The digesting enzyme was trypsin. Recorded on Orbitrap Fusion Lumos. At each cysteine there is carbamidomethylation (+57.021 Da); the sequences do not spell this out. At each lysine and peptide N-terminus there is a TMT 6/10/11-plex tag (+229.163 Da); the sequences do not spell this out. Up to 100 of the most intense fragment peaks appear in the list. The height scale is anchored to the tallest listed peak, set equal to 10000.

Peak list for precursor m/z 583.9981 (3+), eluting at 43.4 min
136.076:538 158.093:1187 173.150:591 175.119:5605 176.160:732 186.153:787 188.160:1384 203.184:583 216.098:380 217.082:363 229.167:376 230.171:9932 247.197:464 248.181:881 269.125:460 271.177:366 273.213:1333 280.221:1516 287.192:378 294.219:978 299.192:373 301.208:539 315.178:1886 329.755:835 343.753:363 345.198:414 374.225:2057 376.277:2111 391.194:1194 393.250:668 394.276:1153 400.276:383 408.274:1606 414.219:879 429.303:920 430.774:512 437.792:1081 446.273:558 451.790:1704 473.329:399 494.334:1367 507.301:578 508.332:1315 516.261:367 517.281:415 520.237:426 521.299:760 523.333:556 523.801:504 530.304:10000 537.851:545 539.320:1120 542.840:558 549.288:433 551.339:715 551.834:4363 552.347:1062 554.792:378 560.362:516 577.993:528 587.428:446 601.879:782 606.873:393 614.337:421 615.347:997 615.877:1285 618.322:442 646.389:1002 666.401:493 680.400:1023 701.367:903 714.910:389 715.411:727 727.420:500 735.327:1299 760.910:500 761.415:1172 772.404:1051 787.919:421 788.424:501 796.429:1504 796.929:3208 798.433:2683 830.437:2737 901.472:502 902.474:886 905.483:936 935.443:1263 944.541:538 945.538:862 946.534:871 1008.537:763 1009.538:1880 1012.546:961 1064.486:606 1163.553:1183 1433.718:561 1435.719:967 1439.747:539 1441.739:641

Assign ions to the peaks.
158.093 [y1-17], 175.119 [y1], 230.171 [intact tag], 294.219 [b1^2], 343.753 [b2^2], 391.194 [y3], 408.274 [b3^2], 451.790 [b4^2], 508.332 [b5^2], 520.237 [y4], 542.840 [b6-18^2], 577.993 [prec-18^3], 587.428 [b1], 606.873 [b7-18^2], 615.877 [b7^2], 680.400 [b8^2], 714.910 [b9-18^2], 735.327 [y6], 935.443 [y8], 1064.486 [y9], 1163.553 [y10]

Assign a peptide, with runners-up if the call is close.
1) KVESLSQESER, probability 0.99